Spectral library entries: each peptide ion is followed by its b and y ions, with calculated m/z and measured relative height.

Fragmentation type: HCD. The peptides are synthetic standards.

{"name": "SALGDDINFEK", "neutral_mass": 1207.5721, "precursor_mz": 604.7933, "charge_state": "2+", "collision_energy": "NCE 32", "data": [[147.113, 0.06, "y(1)"], [159.076, 0.33, "b(2)"], [272.160, 0.08, "b(3)"], [276.155, 0.06, "y(2)"], [329.182, 0.02, "b(4)"], [423.224, 0.11, "y(3)"], [525.759, 0.08, "y(9)(2+)"], [537.267, 0.17, "y(4)"], [650.351, 0.12, "y(5)"], [765.378, 0.14, "y(6)"], [880.405, 0.21, "y(7)"], [937.426, 1.00, "y(8)"], [1050.510, 0.27, "y(9)"]]}

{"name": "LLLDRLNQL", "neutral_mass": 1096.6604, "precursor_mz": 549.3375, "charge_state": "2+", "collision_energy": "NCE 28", "data": [[132.102, 0.03, "y(1)"], [227.175, 0.36, "b(2)"], [260.160, 0.03, "y(2)"], [340.259, 0.02, "b(3)"], [374.203, 0.02, "y(3)"], [419.761, 0.01, "b(7)(2+)"], [436.253, 0.01, "y(7)(2+)"], [483.790, 0.06, "b(8)(2+)"], [492.795, 0.01, "y(8)(2+)"], [611.388, 0.05, "b(5)"], [643.389, 0.04, "y(5)"], [724.472, 0.05, "b(6)"], [758.416, 0.22, "y(6)"], [838.515, 0.15, "b(7)"], [871.500, 1.00, "y(7)"], [966.573, 0.07, "b(8)"], [984.584, 0.15, "y(8)"]]}

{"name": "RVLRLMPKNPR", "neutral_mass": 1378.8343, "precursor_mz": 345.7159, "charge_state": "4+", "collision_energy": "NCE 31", "data": [[136.589, 0.08, "y(2)(2+)"], [175.119, 0.72, "y(1)"], [193.611, 0.01, "y(3)(2+)"], [256.177, 0.06, "b(2)"], [263.185, 0.43, "b(4)(2+)"], [272.172, 1.00, "y(2)"], [306.185, 0.03, "y(5)(2+)"], [319.727, 0.39, "b(5)(2+)"], [332.216, 0.04, "b(8)(3+)"], [369.261, 0.03, "b(3)"], [370.231, 0.14, "b(9)(3+)"], [385.247, 0.74, "b(6)(2+)"], [386.215, 0.40, "y(3)"], [497.821, 0.46, "b(8)(2+)"], [514.310, 0.06, "y(4)"], [554.842, 0.01, "b(9)(2+)"], [611.362, 0.07, "y(5)"], [612.374, 0.01, "y(10)(2+)"], [638.446, 0.01, "b(5)"]]}

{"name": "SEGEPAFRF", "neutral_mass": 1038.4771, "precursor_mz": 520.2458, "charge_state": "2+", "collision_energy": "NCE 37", "data": [[166.086, 0.01, "y(1)"], [217.082, 0.37, "b(2)"], [274.103, 0.25, "b(3)"], [319.176, 0.10, "y(5)(2+)"], [322.187, 0.04, "y(2)"], [403.146, 0.02, "b(4)"], [469.256, 0.06, "y(3)"], [540.293, 0.10, "y(4)"], [637.346, 1.00, "y(5)"], [766.388, 0.03, "y(6)"], [823.410, 0.46, "y(7)"]]}

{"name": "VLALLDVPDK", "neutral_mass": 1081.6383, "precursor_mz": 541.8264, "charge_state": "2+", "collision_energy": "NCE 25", "data": [[147.113, 0.01, "y(1)"], [213.160, 0.51, "b(2)"], [284.197, 0.28, "b(3)"], [359.193, 0.20, "y(3)"], [397.281, 0.09, "b(4)"], [400.232, 0.02, "y(7)(2+)"], [435.750, 0.02, "y(8)(2+)"], [458.261, 0.09, "y(4)"], [492.292, 0.04, "y(9)(2+)"], [510.365, 0.03, "b(5)"], [573.288, 0.16, "y(5)"], [625.392, 0.02, "b(6)"], [686.372, 0.34, "y(6)"], [724.460, 0.02, "b(7)"], [799.456, 0.26, "y(7)"], [870.493, 1.00, "y(8)"], [983.577, 0.08, "y(9)"]]}

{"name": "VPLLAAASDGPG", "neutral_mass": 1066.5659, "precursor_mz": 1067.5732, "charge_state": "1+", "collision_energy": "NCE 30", "data": [[173.092, 0.37, "y(2)"], [197.128, 0.36, "b(2)"], [230.114, 0.29, "y(3)"], [310.213, 0.69, "b(3)"], [345.140, 0.19, "y(4)"], [423.297, 0.78, "b(4)"], [432.173, 0.15, "y(5)"], [494.334, 0.96, "b(5)"], [503.210, 0.14, "y(6)"], [565.371, 1.00, "b(6)"], [574.247, 0.17, "y(7)"], [636.408, 0.57, "b(7)"], [645.284, 0.13, "y(8)"], [723.440, 0.09, "b(8)"], [758.368, 0.06, "y(9)"], [838.467, 0.44, "b(9)"], [895.488, 0.21, "b(10)"], [968.505, 0.06, "y(11)"]]}

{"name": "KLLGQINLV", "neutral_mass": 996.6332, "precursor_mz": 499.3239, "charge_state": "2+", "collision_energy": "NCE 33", "data": [[118.086, 0.39, "y(1)"], [231.170, 0.30, "y(2)"], [242.186, 0.10, "b(2)"], [270.679, 0.07, "b(5)(2+)"], [355.270, 0.28, "b(3)"], [440.784, 0.06, "b(8)(2+)"], [540.350, 0.59, "b(5)"], [653.434, 0.51, "b(6)"], [767.477, 1.00, "b(7)"], [880.561, 0.29, "b(8)"]]}

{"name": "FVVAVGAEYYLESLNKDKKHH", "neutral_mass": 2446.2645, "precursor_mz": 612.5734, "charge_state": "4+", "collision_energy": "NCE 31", "data": [[156.077, 1.00, "y(1)"], [247.144, 0.58, "b(2)"], [275.166, 0.02, "y(4)(2+)"], [293.136, 0.13, "y(2)"], [346.213, 0.13, "b(3)"], [417.250, 0.14, "b(4)"], [421.231, 0.05, "y(3)"], [453.749, 0.03, "y(7)(2+)"], [510.291, 0.02, "y(8)(2+)"], [516.318, 0.03, "b(5)"], [549.326, 0.07, "y(4)"], [553.807, 0.12, "y(9)(2+)"], [558.958, 0.02, "y(13)(3+)"], [573.340, 0.02, "b(6)"], [601.972, 0.02, "y(14)(3+)"], [618.328, 0.23, "y(10)(2+)"], [625.651, 0.03, "y(15)(3+)"], [644.377, 0.02, "b(7)"], [644.659, 0.05, "y(16)(3+)"], [664.353, 0.04, "y(5)"], [674.870, 0.31, "y(11)(2+)"], [677.681, 0.11, "y(17)(3+)"], [701.360, 0.04, "y(18)(3+)"], [756.402, 0.32, "y(12)(2+)"], [773.419, 0.06, "b(8)"], [837.934, 0.26, "y(13)(2+)"], [902.455, 0.16, "y(14)(2+)"], [906.490, 0.04, "y(7)"], [936.483, 0.03, "b(9)"], [937.973, 0.10, "y(15)(2+)"], [966.484, 0.64, "y(16)(2+)"], [1016.018, 0.20, "y(17)(2+)"], [1051.537, 0.14, "y(18)(2+)"], [1106.607, 0.03, "y(9)"], [1235.649, 0.03, "y(10)"], [1348.733, 0.02, "y(11)"]]}

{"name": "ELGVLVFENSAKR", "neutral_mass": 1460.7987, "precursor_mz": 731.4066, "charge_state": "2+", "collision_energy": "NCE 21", "data": [[175.119, 0.13, "y(1)"], [243.134, 0.11, "b(2)"], [300.155, 0.22, "b(3)"], [303.214, 0.03, "y(2)"], [374.251, 0.02, "y(3)"], [399.224, 0.47, "b(4)"], [461.283, 0.03, "y(4)"], [512.308, 0.38, "b(5)"], [532.298, 0.34, "y(9)(2+)"], [575.326, 0.20, "y(5)"], [581.833, 0.11, "y(10)(2+)"], [610.343, 0.69, "y(11)(2+)"], [611.376, 0.40, "b(6)"], [666.885, 0.21, "y(12)(2+)"], [704.369, 0.29, "y(6)"], [758.445, 0.10, "b(7)"], [851.437, 1.00, "y(7)"], [887.487, 0.09, "b(8)"], [950.505, 0.74, "y(8)"], [1063.589, 0.77, "y(9)"], [1219.679, 0.11, "y(11)"], [1287.694, 0.06, "b(12)"]]}

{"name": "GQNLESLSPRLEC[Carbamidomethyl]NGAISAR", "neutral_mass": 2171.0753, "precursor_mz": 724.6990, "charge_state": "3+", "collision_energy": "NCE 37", "data": [[175.119, 0.18, "y(1)"], [186.087, 0.63, "b(2)"], [300.130, 0.28, "b(3)"], [333.188, 0.08, "y(3)"], [574.331, 0.08, "y(6)"], [672.346, 0.27, "y(12)(2+)"], [715.862, 0.52, "y(13)(2+)"], [772.404, 0.31, "y(14)(2+)"], [815.920, 1.00, "y(15)(2+)"], [848.404, 0.22, "y(8)"], [880.441, 0.91, "y(16)(2+)"], [936.983, 0.27, "y(17)(2+)"], [977.447, 0.13, "y(9)"], [994.005, 0.47, "y(18)(2+)"], [1090.531, 0.13, "y(10)"]]}

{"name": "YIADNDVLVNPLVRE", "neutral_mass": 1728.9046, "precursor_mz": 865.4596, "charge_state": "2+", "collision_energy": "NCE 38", "data": [[277.155, 0.84, "b(2)"], [304.162, 0.37, "y(2)"], [348.192, 0.12, "b(3)"], [403.230, 0.19, "y(3)"], [463.219, 0.08, "b(4)"], [516.314, 0.06, "y(4)"], [577.262, 0.02, "b(5)"], [613.367, 0.96, "y(5)"], [692.289, 0.06, "b(6)"], [727.410, 0.88, "y(6)"], [791.357, 0.02, "b(7)"], [826.478, 0.74, "y(7)"], [939.562, 1.00, "y(8)"], [1038.631, 0.51, "y(9)"], [1153.658, 0.23, "y(10)"], [1267.700, 0.31, "y(11)"], [1382.727, 0.23, "y(12)"], [1453.765, 0.51, "y(13)"]]}

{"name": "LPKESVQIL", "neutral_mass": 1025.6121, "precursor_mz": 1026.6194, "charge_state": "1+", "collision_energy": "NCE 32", "data": [[211.144, 0.12, "b(2)"], [339.239, 0.18, "b(3)"], [468.282, 0.35, "b(4)"], [555.314, 0.27, "b(5)"], [654.382, 0.54, "b(6)"], [782.441, 1.00, "b(7)"], [816.483, 0.11, "y(7)"], [895.525, 0.87, "b(8)"], [913.535, 0.18, "y(8)"]]}

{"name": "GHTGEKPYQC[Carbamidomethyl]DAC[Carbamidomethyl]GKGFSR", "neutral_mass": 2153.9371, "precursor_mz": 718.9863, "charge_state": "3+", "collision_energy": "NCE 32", "data": [[175.119, 0.13, "y(1)"], [195.088, 1.00, "b(2)"], [296.135, 0.23, "b(3)"], [406.198, 0.10, "y(7)(2+)"], [441.716, 0.08, "y(8)(2+)"], [466.241, 0.27, "y(4)"], [482.199, 0.12, "b(5)"], [579.245, 0.12, "y(10)(2+)"], [651.357, 0.21, "y(6)"], [773.332, 0.40, "y(13)(2+)"], [811.388, 0.26, "y(7)"], [837.380, 0.16, "y(14)(2+)"], [882.425, 0.38, "y(8)"], [930.412, 0.33, "y(16)(2+)"], [980.936, 0.60, "y(17)(2+)"], [997.452, 0.24, "y(9)"], [998.469, 0.07, "b(9)"], [1157.483, 0.24, "y(10)"], [1285.541, 0.15, "y(11)"], [1545.657, 0.35, "y(13)"]]}

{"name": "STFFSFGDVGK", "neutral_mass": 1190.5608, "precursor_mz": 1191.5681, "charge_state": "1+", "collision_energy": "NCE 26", "data": [[303.203, 0.17, "y(3)"], [418.230, 0.21, "y(4)"], [475.251, 0.57, "y(5)"], [570.256, 0.18, "b(5)"], [622.320, 0.34, "y(6)"], [709.352, 0.58, "y(7)"], [856.420, 0.27, "y(8)"], [889.373, 1.00, "b(8)"], [988.441, 0.66, "b(9)"], [1003.488, 0.38, "y(9)"], [1045.463, 0.28, "b(10)"]]}